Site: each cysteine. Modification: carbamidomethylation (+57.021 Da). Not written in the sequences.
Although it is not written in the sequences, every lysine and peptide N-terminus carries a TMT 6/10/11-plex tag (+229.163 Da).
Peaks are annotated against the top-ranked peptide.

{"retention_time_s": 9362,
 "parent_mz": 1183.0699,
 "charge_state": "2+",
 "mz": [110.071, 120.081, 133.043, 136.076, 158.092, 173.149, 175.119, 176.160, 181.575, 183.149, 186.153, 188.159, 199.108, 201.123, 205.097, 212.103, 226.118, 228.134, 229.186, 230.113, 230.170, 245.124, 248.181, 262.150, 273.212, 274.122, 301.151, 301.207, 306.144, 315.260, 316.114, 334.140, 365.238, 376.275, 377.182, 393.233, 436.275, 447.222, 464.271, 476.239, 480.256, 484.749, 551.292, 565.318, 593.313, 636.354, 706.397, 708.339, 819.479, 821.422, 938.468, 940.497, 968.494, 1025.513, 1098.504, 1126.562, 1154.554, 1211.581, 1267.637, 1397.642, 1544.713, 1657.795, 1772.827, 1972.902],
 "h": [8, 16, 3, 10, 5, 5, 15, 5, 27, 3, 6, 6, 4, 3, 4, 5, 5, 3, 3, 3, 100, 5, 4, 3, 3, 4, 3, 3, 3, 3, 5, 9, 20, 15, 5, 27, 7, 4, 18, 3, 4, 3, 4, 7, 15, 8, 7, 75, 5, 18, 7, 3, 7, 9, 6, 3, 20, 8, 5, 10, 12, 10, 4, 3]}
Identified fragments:
175.119	y1
262.150	y2
480.256	y4
551.292	y5
938.468	y9
1098.504	y10
1211.581	y11
1397.642	y13
1544.713	y14
1657.795	y15
1772.827	y16
1972.902	y18
393.233	b1
464.271	b2
593.313	b3
708.339	b4
821.422	b5
968.494	b6
1025.513	b7
1154.554	b8
1267.637	b9
158.092	y1-NH3
245.124	y2-NH3
365.238	a1
436.275	a2
565.318	a3
940.497	a6
1126.562	a8
205.097	internal FG
212.103	internal TQ-H2O
230.113	internal TQ
274.122	internal IC
301.151	internal TQA
306.144	internal SAF
316.114	internal AED
334.140	internal FGE
377.182	internal ASAF
447.222	internal IFGE
120.081	imm F
133.043	imm C(cam)
136.076	imm Y
230.170	tag ion
Interpretation: YAEDIFGEICTQASAFASR
Assignment confidence: high
Also possible: nothing close
Theoretical neutral mass: 2364.1259 Da | Error: -0.3 ppm | Matched intensity: 79% | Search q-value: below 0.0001 | Source protein: Actin-binding protein WASF2 (Wasf2, Q8BH43)

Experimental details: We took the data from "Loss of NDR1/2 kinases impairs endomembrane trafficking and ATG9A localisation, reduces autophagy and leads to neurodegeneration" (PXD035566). The sample comes from Mus musculus. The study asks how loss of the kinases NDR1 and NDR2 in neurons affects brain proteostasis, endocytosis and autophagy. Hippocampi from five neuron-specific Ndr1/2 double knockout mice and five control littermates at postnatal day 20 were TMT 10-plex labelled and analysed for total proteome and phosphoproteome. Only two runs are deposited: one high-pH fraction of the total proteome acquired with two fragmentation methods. Sample details: strain: C57BL/6J background; material: hippocampus; time: postnatal day 20; extract: total proteome (phospho-enrichment flow-through), high-pH reversed-phase fraction; tmt mix: 5 control and 5 Ndr1/2 double knockout hippocampi; fraction: high-pH fraction 4. Digestion was done with trypsin. Setup: Orbitrap Eclipse, HCD.